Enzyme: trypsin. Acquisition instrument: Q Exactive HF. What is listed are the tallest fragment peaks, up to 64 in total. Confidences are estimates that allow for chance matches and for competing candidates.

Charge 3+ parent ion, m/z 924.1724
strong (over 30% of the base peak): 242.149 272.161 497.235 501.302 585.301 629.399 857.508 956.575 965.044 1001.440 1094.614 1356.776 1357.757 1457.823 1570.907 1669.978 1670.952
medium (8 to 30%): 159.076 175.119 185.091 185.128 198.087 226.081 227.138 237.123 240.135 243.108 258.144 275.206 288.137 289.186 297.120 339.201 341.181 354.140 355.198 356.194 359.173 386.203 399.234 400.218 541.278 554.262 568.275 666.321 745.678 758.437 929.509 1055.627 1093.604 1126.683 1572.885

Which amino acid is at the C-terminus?
The residue is lysine (K).

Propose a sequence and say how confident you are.
SALQNAGSIAGMVLTTEAVVVEKPEKK, secure

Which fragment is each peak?
501.302 (y4); 242.149 (y4-H2O++); 1457.823 (y13); 1570.907 (y14); 956.575 (y8); 1356.776 (y12); 965.044 (y18++); 629.399 (y5); 857.508 (y7); 272.161 (b3); 1669.978 (y15); 585.301 (b6); 497.235 (b5-NH3); 275.206 (y2); 159.076 (b2); 1093.604 (y21++); 1126.683 (y10); 758.437 (y6); 288.137 (internal GMV); 400.218 (b4); 243.108 (internal QN); 929.509 (y17++); 568.275 (b6-NH3); 240.135 (internal EK-H2O); 359.173 (internal AGMV); 356.194 (internal LQN); 355.198 (internal EKP); 258.144 (internal EK); 185.128 (internal AL)

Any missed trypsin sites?
1, namely after K26.

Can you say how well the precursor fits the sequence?
The m/z calculates to 924.1722, so the error is +0.3 ppm.

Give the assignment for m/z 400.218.
The peak at m/z 400.218 is the ion b4, which here means the first 4 residues (SALQ), charge 1+.